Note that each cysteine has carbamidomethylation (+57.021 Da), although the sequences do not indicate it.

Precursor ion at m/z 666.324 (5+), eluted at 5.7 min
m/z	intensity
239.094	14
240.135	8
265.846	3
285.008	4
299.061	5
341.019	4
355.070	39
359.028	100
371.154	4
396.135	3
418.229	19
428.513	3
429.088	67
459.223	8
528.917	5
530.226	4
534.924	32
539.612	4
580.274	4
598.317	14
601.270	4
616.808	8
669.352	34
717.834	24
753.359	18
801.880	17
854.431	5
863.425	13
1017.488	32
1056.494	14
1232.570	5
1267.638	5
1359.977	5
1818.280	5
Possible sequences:
- KTEAPAAPAAQETKSDGAPASDSKPGSSEAAPSSK selected as M+1 - leaning, 70%
- KTEAPAAPAAQ[Deamidated]ETKSDGAPASDSKPGSSEAAPSSK - doubtful, 20%
The 1 Da shift has two readings: isotope or deamidation.
Organism: Homo sapiens | Observed mass: 3326.584 Da (M+1 peak)
Fragment ions, assuming the first: 240.135 = int. APA, 371.154 = int. PASD, 418.229 = y4+, 534.924 = y17+++, 598.317 = b6+, 616.808 = y13++, 669.352 = b7+, 717.834 = y15++, 753.359 = y16++, 801.880 = y17++, 863.425 = y9+, 1017.488 = y11+

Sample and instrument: Organism(s): Homo sapiens. Peptides were produced with trypsin as the protease. The experiment used HCD for fragmentation.